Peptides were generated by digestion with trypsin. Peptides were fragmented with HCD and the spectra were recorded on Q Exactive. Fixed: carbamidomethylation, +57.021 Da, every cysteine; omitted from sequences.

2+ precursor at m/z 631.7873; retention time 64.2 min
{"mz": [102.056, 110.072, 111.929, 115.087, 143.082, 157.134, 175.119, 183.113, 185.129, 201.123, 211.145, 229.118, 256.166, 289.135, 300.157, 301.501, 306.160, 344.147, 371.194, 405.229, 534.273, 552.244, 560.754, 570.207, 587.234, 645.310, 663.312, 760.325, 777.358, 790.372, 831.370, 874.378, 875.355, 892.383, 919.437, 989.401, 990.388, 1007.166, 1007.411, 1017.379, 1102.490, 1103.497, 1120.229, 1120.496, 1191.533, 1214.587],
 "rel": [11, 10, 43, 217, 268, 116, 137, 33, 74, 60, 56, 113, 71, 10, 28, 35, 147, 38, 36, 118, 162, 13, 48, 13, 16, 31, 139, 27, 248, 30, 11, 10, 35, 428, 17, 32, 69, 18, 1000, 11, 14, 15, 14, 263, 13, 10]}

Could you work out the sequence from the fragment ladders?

From precursor m/z 631.7873 and charge 2+, the neutral mass comes to 1261.560 Da.

y series, reading in from the C-terminus, initial value water plus a proton (19.018):
y1 175.119: +156.101 = R
y2 306.160: +131.041 = M
y3 405.229: +99.069 = V
y4 534.273: +129.044 = E
y5 663.312: +129.039 = E
y6 777.358: +114.046 = N
y7 892.383: +115.025 = D
y8 1007.411: +115.028 = D
y9 1120.496: +113.085 = L/I
y10 1191.533: +71.037 = A
MH+ - last y ion: 71.03 = A

Take a proton (1.007) as the start and read the b series from the N-terminus:
b2 143.082: +142.075 = perhaps A + A
b3 256.166: +113.084 = L/I
b4 371.194: +115.028 = D

The match is the peptide AALDDNEEVMR. Its calculated mass is 1261.561 Da. The ladders do not distinguish L from I.

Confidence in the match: very strong
Ion assignments: [(102.06, "imm(E)"), (115.09, "a2"), (143.08, "b2"), (157.13, "internal AL-CO"), (175.12, "y1"), (185.13, "internal AL"), (201.12, "internal LD-CO"), (229.12, "internal LD"), (256.17, "b3"), (289.14, "y2-NH3"), (300.16, "internal ALD"), (306.16, "y2"), (344.15, "internal LDD"), (371.19, "b4"), (405.23, "y3"), (534.27, "y4"), (560.75, "y9^2"), (645.31, "y5-H2O"), (663.31, "y5"), (760.33, "y6-NH3"), (777.36, "y6"), (874.38, "y7-H2O"), (875.36, "y7-NH3"), (892.38, "y7"), (989.40, "y8-H2O"), (990.39, "y8-NH3"), (1007.41, "y8"), (1102.49, "y9-H2O"), (1103.50, "y9-H2O+i"), (1120.50, "y9"), (1191.53, "y10")]